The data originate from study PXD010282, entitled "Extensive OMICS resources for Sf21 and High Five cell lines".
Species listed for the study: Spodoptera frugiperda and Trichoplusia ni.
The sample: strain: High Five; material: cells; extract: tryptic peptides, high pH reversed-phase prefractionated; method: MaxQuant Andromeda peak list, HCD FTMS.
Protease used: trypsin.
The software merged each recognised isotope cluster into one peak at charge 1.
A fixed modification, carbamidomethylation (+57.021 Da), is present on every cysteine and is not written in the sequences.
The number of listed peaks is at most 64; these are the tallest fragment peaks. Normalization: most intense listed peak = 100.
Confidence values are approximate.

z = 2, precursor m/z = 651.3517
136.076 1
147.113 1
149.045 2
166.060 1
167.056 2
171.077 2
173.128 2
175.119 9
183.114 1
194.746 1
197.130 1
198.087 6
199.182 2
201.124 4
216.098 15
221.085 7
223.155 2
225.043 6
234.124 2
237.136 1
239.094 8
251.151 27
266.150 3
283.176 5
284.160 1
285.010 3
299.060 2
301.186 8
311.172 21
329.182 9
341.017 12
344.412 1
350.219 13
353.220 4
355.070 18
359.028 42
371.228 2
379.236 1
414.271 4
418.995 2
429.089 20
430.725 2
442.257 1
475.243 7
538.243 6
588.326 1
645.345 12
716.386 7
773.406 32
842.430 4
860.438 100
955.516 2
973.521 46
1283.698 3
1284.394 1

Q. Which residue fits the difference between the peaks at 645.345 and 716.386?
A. The separation is 71.041, consistent with alanine (A) at residue mass 71.037.

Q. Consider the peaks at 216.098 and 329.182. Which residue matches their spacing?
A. Taking the difference yields 113.084, in agreement with leucine or isoleucine (L/I), residue mass 113.084.

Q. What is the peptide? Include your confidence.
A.
- GASLLSGAGIYHR (0.99)

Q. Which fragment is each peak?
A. y8 860.438, y9 973.521, y7 773.406, b4-H2O 311.172, b3 216.098, y5 645.345, b4 329.182, y1 175.119, a4 301.186, y3 475.243, y6 716.386, b3-H2O 198.087, y8-H2O 842.430, int(SL) 201.124, int(SL-CO) 173.128, int(LLSG) 371.228, y9-H2O 955.516, y8++ 430.725, y4 588.326, int(SL-H2O) 183.114, imm. Y 136.076

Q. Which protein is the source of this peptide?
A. Uncharacterized protein LOC113498483 isoform X1 (LOC113498483, A0A7E5W108, Trichoplusia ni), residues 620 to 632.